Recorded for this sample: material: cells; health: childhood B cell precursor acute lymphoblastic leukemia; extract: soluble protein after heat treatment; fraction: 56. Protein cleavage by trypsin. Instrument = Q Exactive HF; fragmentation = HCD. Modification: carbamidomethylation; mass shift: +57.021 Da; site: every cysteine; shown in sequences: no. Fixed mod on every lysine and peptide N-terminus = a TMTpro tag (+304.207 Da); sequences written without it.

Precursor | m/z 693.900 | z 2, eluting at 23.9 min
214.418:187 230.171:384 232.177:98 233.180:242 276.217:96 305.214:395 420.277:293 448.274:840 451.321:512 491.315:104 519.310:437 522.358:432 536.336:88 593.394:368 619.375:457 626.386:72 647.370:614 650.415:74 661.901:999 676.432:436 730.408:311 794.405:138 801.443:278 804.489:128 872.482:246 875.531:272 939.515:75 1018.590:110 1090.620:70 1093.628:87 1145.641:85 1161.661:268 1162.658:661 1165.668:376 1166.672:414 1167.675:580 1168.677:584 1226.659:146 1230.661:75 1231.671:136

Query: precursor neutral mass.
Take the m/z, subtract 1.00728, multiply what remains by 2, and you get 1385.785 Da.

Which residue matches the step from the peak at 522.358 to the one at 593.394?
Observed 71.036, residue mass 71.037, matched to alanine (A).

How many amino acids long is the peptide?
It contains 7 residues.

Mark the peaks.
451.321 = y1, 522.358 = y2, 593.394 = y3, 448.274 = b1, 519.310 = b2, 647.370 = b3, 794.405 = b4, 676.432 = y4-CH4SO, 804.489 = y5-CH4SO, 875.531 = y6-CH4SO, 730.408 = b4-CH4SO, 801.443 = b5-CH4SO, 872.482 = b6-CH4SO, 420.277 = a1, 491.315 = a2, 619.375 = a3, 661.901 = precursor-CH4SO++, 305.214 = tag ion

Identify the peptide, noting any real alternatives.
E(me)AQM(ox)AAK (high)

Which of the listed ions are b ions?
b1, b2, b3 and b4.